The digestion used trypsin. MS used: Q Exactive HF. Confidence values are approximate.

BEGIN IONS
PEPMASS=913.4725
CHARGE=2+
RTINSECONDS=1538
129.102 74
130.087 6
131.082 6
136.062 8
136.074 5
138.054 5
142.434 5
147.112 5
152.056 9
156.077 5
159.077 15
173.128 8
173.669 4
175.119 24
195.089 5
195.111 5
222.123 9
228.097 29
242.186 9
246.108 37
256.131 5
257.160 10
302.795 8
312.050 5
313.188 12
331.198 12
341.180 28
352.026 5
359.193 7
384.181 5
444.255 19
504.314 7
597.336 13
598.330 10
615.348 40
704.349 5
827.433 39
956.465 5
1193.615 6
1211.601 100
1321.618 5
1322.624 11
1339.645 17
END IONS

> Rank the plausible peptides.
SASLKQPSAEPASQPATR (confidence 0.99)

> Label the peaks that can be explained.
1211.60: y12, 615.35: b6, 827.43: y8, 246.11: b3, 228.10: b3-18, 341.18: b4-18, 175.12: y1, 444.26: y4, 1339.65: y13, 159.08: b2, 597.34: b6-18, 331.20: a4, 1322.62: y13-17, 257.16: internal-KQ, 598.33: b6-17, 242.19: internal-LK, 359.19: b4, 131.08: a2, 256.13: internal-PSA, 956.47: y9

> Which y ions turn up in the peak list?
y1, y4, y8, y9, y12 and y13.

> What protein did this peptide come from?
Uncharacterized protein (CNMCM8927_000291, A0AAN5YK13, Aspergillus lentulus), residues 49 to 66 (shared; other genes: 2).